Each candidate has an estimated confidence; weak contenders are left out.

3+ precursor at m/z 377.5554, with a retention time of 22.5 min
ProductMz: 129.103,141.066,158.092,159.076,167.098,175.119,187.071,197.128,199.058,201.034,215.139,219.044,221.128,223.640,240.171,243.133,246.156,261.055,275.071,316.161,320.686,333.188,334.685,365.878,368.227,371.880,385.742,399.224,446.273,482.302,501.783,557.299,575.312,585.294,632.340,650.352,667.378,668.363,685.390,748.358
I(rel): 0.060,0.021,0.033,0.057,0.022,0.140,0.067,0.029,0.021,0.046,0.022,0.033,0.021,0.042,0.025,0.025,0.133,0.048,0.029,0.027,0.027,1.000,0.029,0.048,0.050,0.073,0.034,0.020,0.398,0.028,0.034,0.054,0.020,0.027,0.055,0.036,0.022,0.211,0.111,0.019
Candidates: {"KKLEGQ[+0.9840]ISAR": 0.99}
Modifications: deamidation on Q6 | Formula: C48H87N15O16 | Precursor error: -1.0 ppm | Explained intensity: 85% | Backbone bonds with an ion: 8 of 9 | Protein: Oxidized low-density lipoprotein receptor 1 (OLR1, P78380) | Taxon: Homo sapiens | Precursor neutral mass: 1129.644 Da | Order not fixed by the main ion series: L3-E4
Peak labels: 175.119 -> y1 +R, 246.156 -> y2 +A, 333.188 -> y3 +S, 167.098 -> y3++, 446.273 -> y4 +I, 223.640 -> y4++, 575.312 -> y5 +Q[+0.9840], 632.340 -> y6 +G, 501.783 -> y9++ +KLE, 129.103 -> b2++ +KK, 685.390 -> b6, 158.092 -> y1-NH3, 316.161 -> y3-NH3, 557.299 -> y5-H2O, 240.171 -> b2-NH3, 482.302 -> b4-NH3, 667.378 -> b6-H2O, 668.363 -> b6-NH3, 334.685 -> b6-NH3++, 371.880 -> precursor-NH3+++, 141.066 -> int(SA-H2O), 159.076 -> int(SA), 187.071 -> int(EG), 215.139 -> int(LE-CO), 243.133 -> int(LE)

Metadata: This sample is of Homo sapiens origin. The digestion used trypsin. These are HCD spectra.